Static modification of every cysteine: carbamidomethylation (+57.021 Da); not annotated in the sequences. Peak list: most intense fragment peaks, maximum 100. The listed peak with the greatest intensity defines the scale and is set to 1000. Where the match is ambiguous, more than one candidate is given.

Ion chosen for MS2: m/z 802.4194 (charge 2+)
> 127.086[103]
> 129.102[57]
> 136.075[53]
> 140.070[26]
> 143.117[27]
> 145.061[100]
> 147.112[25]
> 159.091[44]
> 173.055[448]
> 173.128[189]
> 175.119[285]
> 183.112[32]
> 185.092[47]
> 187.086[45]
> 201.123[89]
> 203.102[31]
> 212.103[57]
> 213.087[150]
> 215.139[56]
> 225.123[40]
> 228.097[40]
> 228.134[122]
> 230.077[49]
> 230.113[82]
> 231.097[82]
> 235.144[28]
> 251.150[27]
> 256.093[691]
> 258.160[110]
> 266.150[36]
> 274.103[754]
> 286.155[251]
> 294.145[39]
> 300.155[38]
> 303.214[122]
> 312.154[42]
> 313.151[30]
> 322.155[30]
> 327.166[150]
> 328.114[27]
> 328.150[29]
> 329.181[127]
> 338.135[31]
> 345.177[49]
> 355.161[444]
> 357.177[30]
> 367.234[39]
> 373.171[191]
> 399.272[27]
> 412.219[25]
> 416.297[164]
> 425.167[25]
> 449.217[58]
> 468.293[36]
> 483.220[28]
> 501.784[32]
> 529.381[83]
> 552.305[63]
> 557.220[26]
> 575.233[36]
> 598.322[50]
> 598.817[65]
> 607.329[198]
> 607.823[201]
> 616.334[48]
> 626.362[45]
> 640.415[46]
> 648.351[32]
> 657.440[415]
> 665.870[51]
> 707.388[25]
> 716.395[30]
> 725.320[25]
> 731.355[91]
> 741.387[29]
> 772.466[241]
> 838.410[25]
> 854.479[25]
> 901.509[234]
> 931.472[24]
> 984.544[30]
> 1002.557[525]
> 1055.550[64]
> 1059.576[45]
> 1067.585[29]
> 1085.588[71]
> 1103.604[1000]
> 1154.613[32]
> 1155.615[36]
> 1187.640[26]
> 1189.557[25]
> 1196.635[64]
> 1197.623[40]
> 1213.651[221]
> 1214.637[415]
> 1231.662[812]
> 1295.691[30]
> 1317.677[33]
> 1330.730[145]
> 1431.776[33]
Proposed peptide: [Carbamyl]-ETVQTTEDQILKR - almost certain
Mods: carbamylation on the N-terminus | Theoretical neutral mass: 1602.8213 Da | Matched intensity: 79% | Cleavages seen: 12 of 12 | Protein: Vinculin (VCL, P18206) | Order taken from the database: none
Labelled peaks:
m/z 145.061: a1
m/z 173.055: b1
m/z 173.128: TV-CO internal
m/z 175.119: y1
m/z 183.112: TV-H2O internal
m/z 185.092: TT-H2O internal
m/z 201.123: TV internal
m/z 203.102: TT internal
m/z 212.103: QT-H2O internal
m/z 213.087: TE-H2O internal
m/z 228.134: VQ internal
m/z 230.113: QT internal
m/z 231.097: TE internal
m/z 256.093: b2-H2O
m/z 274.103: b2
m/z 303.214: y2
m/z 329.181: TVQ internal
m/z 345.177: a3
m/z 355.161: b3-H2O
m/z 357.177: DQI internal
m/z 373.171: b3
m/z 399.272: y3-NH3
m/z 416.297: y3
m/z 483.220: b4-H2O
m/z 501.784: y8++
m/z 529.381: y4
m/z 552.305: y9++
m/z 607.329: y10-H2O++
m/z 607.823: y10-NH3++
m/z 616.334: y10++
m/z 640.415: y5-NH3
m/z 657.440: y5
m/z 665.870: y11++
m/z 707.388: y12-H2O++
m/z 716.395: y12++
m/z 772.466: y6
m/z 901.509: y7
m/z 984.544: y8-H2O
m/z 1002.557: y8
m/z 1085.588: y9-H2O
m/z 1103.604: y9
m/z 1213.651: y10-H2O
m/z 1214.637: y10-NH3
m/z 1231.662: y10
m/z 1330.730: y11
m/z 1431.776: y12

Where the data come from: Species of origin: Homo sapiens. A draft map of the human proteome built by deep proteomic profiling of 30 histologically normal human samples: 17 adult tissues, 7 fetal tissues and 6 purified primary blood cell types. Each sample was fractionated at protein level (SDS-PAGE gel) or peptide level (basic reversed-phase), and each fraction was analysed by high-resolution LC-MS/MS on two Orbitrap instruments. The sample: clinical group: histologically normal; time: adult; material: prostate; extract: basic reversed-phase peptide fractionation; method: basic reversed-phase fractionation, LTQ Orbitrap Elite; fraction: 18. The protease used was trypsin. The fragments were produced by HCD.